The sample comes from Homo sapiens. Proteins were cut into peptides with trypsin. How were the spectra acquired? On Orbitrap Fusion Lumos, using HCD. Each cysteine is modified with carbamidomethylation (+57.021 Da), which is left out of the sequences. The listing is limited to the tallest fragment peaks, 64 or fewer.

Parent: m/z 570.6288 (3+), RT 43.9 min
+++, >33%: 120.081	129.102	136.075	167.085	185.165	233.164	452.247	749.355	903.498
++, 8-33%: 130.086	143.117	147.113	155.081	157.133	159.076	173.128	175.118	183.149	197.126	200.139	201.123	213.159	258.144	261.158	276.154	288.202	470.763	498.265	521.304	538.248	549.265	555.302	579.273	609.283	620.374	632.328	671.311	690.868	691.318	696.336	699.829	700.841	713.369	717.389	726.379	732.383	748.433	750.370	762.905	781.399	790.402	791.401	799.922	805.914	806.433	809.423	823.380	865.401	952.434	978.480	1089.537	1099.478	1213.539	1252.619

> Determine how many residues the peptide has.
15 residues long.

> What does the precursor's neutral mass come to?
Taking the proton mass 1.00728 off the m/z and then multiplying by 3 gives 1708.865 Da.

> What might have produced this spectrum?
VLVGKNFEDVAFDEK 0.99

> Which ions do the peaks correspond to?
120.081 [imm. F], 129.102 [y1-18], 130.086 [y1-17], 147.113 [y1], 185.165 [a2], 213.159 [b2], 258.144 [y2-18], 276.154 [y2], 538.248 [y4], 609.283 [y5], 671.311 [y11^2+], 691.318 [y6-17], 699.829 [y12^2+], 749.355 [y13^2+], 805.914 [y14^2+], 823.380 [y7], 952.434 [y8], 1099.478 [y9], 1213.539 [y10]
Apparently also in the isolation window: LFAKYGEPGEVFINK, 3+, precursor 571.31. Ions: 261.158 [b2], 521.304 [y4], 620.374 [y5], 806.433 [y7], 1252.619 [y11]